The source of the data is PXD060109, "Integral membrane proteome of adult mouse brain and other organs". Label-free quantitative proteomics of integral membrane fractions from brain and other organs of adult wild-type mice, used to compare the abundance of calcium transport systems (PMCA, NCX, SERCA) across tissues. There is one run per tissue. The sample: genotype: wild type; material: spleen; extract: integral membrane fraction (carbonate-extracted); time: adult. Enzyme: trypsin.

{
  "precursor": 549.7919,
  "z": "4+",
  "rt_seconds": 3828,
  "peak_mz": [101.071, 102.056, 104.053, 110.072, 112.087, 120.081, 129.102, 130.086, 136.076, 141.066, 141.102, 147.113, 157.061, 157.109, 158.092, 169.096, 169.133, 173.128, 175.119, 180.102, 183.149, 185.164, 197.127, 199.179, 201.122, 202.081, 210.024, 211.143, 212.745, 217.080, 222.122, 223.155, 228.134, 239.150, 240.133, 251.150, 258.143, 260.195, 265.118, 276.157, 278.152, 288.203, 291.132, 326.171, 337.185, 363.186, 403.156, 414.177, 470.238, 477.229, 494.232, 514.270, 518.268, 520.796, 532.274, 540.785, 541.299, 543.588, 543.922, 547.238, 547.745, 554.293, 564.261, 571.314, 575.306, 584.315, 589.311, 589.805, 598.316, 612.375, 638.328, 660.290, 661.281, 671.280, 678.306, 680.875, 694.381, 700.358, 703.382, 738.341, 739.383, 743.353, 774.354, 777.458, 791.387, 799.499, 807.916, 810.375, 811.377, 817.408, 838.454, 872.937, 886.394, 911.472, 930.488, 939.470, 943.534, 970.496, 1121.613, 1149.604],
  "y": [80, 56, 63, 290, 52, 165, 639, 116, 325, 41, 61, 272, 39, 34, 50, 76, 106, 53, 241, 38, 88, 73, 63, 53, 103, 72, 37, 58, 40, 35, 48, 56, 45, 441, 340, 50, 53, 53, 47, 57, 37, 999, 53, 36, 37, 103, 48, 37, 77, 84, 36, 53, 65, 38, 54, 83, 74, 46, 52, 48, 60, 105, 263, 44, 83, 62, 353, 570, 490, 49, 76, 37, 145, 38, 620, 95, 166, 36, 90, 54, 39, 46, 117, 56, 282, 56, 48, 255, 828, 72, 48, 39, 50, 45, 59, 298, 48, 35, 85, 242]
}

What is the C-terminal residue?
It is lysine (K).

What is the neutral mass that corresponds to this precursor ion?
2195.138 Da, obtained as 4 × (m/z − 1.00728).

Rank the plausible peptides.
QKPVEMSRPAAPLLNSNSEK, probability 99%

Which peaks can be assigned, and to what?
y1-H2O (129.102) | y6 (678.306) | b11-NH3(2+) (589.805) | b11(2+) (598.316) | b2-H2O (239.150) | b11-H2O(2+) (589.311) | b2-NH3 (240.133) | b8-NH3 (939.470) | y7 (791.387) | y1 (147.113) | y5 (564.261) | b13-H2O(2+) (694.381) | y6-NH3 (661.281) | y7-NH3 (774.354) | y1-NH3 (130.086) | internal-PV-CO (169.133) | y3 (363.186) | b13(2+) (703.382) | internal-PL-CO (183.149) | y4 (477.229) | a1 (101.071) | b8-NH3(2+) (470.238) | b3-NH3(2+) (169.096) | b12-NH3(2+) (638.328) | internal-NS (202.081) | b9-H2O(2+) (518.268) | immonium M (104.053) | internal-PV (197.127) | internal-PL (211.143) | y2 (276.157) | immonium E (102.056) | y2-H2O (258.143) | immonium R-NH3 (112.087) | y15(2+) (807.916) | y5-NH3 (547.238) | internal-NSNS (403.156) | internal-LN (228.134) | b3-NH3 (337.185) | y6-H2O (660.290) | internal-PVE (326.171) | internal-SE (217.080) | y18(2+) (970.496)

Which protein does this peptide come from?
Platelet endothelial cell adhesion molecule (Pecam1, Q08481), residues 621 to 640.

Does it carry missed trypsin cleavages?
No missed sites.

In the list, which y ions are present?
y1, y2, y3, y4, y5, y6, y7, y15 and y18.